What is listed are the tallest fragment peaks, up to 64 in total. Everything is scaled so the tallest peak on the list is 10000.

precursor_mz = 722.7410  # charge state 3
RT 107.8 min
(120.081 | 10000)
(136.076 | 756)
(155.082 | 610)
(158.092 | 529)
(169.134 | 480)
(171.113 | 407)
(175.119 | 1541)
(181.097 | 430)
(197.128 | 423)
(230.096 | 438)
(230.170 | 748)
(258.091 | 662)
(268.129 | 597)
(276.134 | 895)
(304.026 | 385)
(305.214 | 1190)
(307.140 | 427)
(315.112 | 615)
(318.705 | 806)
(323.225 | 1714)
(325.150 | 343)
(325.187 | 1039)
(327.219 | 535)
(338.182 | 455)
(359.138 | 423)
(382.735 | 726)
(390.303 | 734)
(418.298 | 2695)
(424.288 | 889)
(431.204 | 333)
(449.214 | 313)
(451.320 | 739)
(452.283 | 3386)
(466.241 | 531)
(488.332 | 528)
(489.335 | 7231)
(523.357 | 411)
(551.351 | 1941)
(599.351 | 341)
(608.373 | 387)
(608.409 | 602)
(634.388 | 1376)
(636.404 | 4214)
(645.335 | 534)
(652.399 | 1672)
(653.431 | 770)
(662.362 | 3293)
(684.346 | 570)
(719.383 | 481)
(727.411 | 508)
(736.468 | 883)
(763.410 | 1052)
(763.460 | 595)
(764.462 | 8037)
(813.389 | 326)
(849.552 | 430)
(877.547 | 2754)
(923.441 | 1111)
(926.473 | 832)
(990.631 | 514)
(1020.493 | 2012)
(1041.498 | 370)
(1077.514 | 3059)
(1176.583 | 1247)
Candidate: (tmtpro)-LAFQLLVGPC(cam)TPVQYR
P(correct): 99%
Other contenders: none
Formula: C94[13C]7H161N23[15N]2O25S
Calculated monoisotopic mass: 2165.1992 Da
Precursor error: +0.9 ppm
Bonds covered: 14 of 15
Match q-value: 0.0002
Taxon: Rattus norvegicus
Observed mass: 2165.201 Da
Fragment annotation:
175.119  y1
338.182  y2
466.241  y3
662.362  y5
763.410  y6
923.441  y7
1020.493  y8
1077.514  y9
1176.583  y10
645.335  y11 2+
418.298  b1
489.335  b2
636.404  b3
764.462  b4
877.547  b5
990.631  b6
158.092  y1-NH3
449.214  y3-NH3
390.303  a1
608.409  a3
736.468  a4
849.552  a5
155.082  internal GP
169.134  internal PV-CO
197.128  internal PV
230.096  internal PC(cam)-CO
258.091  internal PC(cam)
276.134  internal FQ
315.112  internal GPC(cam)
325.187  internal PVQ
359.138  internal PC(cam)T
120.081  imm(F)
136.076  imm(Y)
305.214  tag ion

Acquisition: Organism of origin: Rattus norvegicus. Recorded for this sample: strain: Wistar (RjHan:WI), male; material: liver; fraction: 1. The sample was digested using trypsin. Recorded with HCD fragmentation (instrument: Q Exactive HF).